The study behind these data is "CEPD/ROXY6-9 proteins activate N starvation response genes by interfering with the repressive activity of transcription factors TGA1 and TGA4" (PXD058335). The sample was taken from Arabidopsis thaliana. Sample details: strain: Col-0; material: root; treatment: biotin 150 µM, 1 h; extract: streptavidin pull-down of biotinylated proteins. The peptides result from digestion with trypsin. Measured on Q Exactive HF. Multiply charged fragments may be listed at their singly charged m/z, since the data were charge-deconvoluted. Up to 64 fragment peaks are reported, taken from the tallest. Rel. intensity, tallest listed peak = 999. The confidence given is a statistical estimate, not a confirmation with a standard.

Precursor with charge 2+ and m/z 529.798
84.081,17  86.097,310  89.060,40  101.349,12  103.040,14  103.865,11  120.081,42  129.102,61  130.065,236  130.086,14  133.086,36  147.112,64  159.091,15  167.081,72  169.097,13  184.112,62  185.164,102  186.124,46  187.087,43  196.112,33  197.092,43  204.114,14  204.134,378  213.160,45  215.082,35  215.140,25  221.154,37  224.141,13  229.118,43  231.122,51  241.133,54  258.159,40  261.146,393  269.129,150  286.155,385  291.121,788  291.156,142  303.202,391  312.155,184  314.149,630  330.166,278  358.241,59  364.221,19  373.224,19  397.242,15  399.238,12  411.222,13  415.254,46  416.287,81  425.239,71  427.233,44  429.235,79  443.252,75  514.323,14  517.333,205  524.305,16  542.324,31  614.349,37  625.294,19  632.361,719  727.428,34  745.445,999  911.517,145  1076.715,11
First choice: [Formyl]-WVIDTIVGK [fairly high, 90%]
Formula: C50H79N11O14
Theoretical neutral mass: 1057.5808 Da
Matched intensity: 67%
Bonds covered: 8 of 8
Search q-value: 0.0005
Precursor neutral mass: 1057.581 Da
Residues whose order the peaks leave open: none
Fragment ions:
745.445: y7
632.361: y6
314.149: b2
303.202: y3
286.155: a2
204.134: y2
86.097: immonium L/I
330.166: internal-IDT
517.333: y5
312.155: internal-IDT-18
185.164: internal-VI-28
416.287: y4
429.235: internal-VIDT
443.252: internal-IDTI
147.112: y1
129.102: y1-18
186.124: y2-18
213.160: internal-VI
427.233: b3
187.087: a1
229.118: internal-ID
614.349: y6-18
215.082: b1
727.428: y7-18
215.140: internal-TI
373.224: y7(2+)
364.221: y7-18(2+)
625.294: b5-18
84.081: immonium K-17
159.091: immonium W
130.086: y1-17
399.238: a3